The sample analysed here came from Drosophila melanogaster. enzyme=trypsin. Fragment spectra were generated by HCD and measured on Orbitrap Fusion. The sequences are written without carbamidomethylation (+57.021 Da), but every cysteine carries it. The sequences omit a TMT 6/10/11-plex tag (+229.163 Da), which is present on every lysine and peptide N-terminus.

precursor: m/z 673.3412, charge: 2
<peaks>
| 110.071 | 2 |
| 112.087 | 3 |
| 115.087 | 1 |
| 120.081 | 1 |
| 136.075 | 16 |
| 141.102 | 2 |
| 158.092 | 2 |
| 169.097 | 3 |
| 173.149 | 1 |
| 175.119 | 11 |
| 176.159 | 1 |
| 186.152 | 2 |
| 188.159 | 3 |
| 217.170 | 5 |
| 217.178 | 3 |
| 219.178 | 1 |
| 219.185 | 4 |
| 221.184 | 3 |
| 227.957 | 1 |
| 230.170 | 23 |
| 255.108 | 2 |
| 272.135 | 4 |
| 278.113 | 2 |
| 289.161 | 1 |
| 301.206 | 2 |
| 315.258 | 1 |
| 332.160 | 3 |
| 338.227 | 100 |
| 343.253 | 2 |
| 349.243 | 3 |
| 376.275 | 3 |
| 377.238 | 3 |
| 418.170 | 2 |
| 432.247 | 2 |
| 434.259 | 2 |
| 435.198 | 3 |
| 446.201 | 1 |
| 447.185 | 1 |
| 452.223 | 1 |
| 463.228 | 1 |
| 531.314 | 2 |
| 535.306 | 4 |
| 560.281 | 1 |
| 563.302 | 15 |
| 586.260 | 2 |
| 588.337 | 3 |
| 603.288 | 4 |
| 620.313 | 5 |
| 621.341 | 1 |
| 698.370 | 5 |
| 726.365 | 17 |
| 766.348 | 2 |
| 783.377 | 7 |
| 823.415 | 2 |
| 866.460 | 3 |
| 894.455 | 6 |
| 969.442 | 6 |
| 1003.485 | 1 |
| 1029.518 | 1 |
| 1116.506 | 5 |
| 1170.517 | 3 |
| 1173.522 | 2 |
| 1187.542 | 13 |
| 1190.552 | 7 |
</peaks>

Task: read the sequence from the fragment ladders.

For the precursor at m/z 673.3412 in charge state 2+, the neutral mass is 1344.668 Da.

y ions read from the C-terminal end; the starting point is water plus a proton (19.018):
y1 175.119: +156.101 = R
y2 289.161: +114.042 = N
y3 452.223: +163.062 = Y
y5 620.313: +168.090 = a gap that may be A + P (this step gives no order)
y6 783.377: +163.064 = Y
y ion 969.442: +186.065 = a gap that may be W, or A + D, or E + G (this step gives no order)
End of the y ladder to MH+: 376.23 = F with the terminal +229.16

b series, N-terminal residue first, counted from a proton (1.007):
b1 377.238: +376.231 = F with the terminal +229.16
b2 434.259: +57.021 = G
b3 563.302: +129.043 = E
b4 726.365: +163.063 = Y
b5 823.415: +97.050 = P
b6 894.455: +71.040 = A
The gap from the last b ion to the whole peptide (MH+, less water) is 433.21, which corresponds to a gap, not read here

The peptide in the match is FGEYPAYNR, at 1344.667 Da by calculation.

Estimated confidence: very high, 99%
What each peak is: 112.087 [immonium R-NH3] | 120.081 [immonium F] | 136.075 [immonium Y] | 158.092 [y1-NH3] | 175.119 [y1] | 230.170 [cleaved tag] | 272.135 [y2-NH3] | 289.161 [y2] | 332.160 [YPA internal] | 349.243 [a1] | 377.238 [b1] | 434.259 [b2] | 435.198 [y3-NH3] | 446.201 [PAYN internal] | 447.185 [GEYP internal] | 452.223 [y3] | 535.306 [a3] | 563.302 [b3] | 603.288 [y5-NH3] | 620.313 [y5] | 698.370 [a4] | 726.365 [b4] | 766.348 [y6-NH3] | 783.377 [y6] | 823.415 [b5] | 866.460 [a6] | 894.455 [b6] | 969.442 [y8]